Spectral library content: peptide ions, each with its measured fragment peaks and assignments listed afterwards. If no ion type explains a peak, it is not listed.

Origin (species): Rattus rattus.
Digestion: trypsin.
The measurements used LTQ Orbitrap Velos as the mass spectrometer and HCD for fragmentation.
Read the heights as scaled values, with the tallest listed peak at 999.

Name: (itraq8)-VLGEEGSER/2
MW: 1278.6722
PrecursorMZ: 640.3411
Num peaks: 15
102.055 347 E immonium
112.087 194 R-NH3 immonium
158.092 365 y1-NH3
175.119 999 y1
287.135 115 y2-NH3
298.102 105 int. GEE-H2O
304.161 65 y2
305.208 82 tag ion
316.114 122 int. GEE
376.282 92 a1
404.278 237 b1
431.188 69 y4-NH3
448.215 264 y4
577.258 102 y5
763.326 84 y7
How sure: 99%

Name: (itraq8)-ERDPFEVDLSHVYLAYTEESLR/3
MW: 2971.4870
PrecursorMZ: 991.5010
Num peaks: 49
110.071 999 H immonium
136.076 90 Y immonium
158.092 69 y1-NH3
173.128 47 int. LS-CO
175.119 189 y1
197.103 73 int. SH-CO
201.123 47 int. LS
207.088 35 int. SH-H2O
209.140 141 int. HV-CO
225.098 129 int. SH
231.098 42 int. TE
237.135 71 int. HV
249.161 35 int. YL-CO
263.140 28 int. VY
271.178 27 y2-NH3
277.155 40 int. YL
288.204 28 y2
324.167 54 int. SHV
338.183 45 int. LSH
348.190 37 int. YLA
353.195 84 b3++
374.171 46 int. PFE
375.235 109 y3
434.252 83 b1
475.254 65 b5++
504.277 95 y4
539.776 264 b6++
588.266 47 int. PFEVD
589.313 78 b7++
590.353 43 b2
637.812 28 b8-H2O++
646.823 693 b8++
688.354 120 b3-NH3
703.366 69 b9++
705.380 242 b3
734.372 53 y6
737.876 125 b10-H2O++
746.881 79 b10++
806.403 31 b11-H2O++
897.432 103 y7
968.468 150 y8
1050.549 31 a6
1078.543 112 b6
1081.551 103 y9
1177.620 29 b7
1244.613 161 y10
1292.636 138 b8
1343.691 45 y11
1474.745 57 b10-H2O
How sure: 99%